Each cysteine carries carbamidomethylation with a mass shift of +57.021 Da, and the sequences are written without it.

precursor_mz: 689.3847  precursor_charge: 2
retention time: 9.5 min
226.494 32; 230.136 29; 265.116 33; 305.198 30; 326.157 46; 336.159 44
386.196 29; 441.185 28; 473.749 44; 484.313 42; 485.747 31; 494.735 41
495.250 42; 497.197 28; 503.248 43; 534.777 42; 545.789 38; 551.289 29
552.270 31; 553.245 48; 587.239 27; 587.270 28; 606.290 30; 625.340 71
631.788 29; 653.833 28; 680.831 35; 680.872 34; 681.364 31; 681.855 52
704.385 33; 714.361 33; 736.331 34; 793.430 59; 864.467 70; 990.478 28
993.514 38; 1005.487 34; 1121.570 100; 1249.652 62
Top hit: KKQEAYEQLLK
Estimated confidence: 0.99
PTMs: none | Calculated monoisotopic mass: 1376.7664 Da | Error: -8.4 ppm | Bonds covered: 6 of 10 | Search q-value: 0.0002 | Order not fixed by the main ion series: Y6-Q8, L9-K11
Marked peaks: y6 793.430 | y7 864.467 | y8 993.514 | y9 1121.570 | y10 1249.652 | y10++ 625.340 | b8 1005.487 | b8++ 503.248 | b8-NH3++ 494.735 | prec-NH3++ 680.872 | int KQE 386.196

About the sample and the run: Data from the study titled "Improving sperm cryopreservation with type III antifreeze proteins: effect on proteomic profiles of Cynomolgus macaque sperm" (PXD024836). Sample details: organism: Macaca fascicularis; material: sperm. Digestion was done with trypsin. Tandem mass spectra were obtained on timsTOF Pro.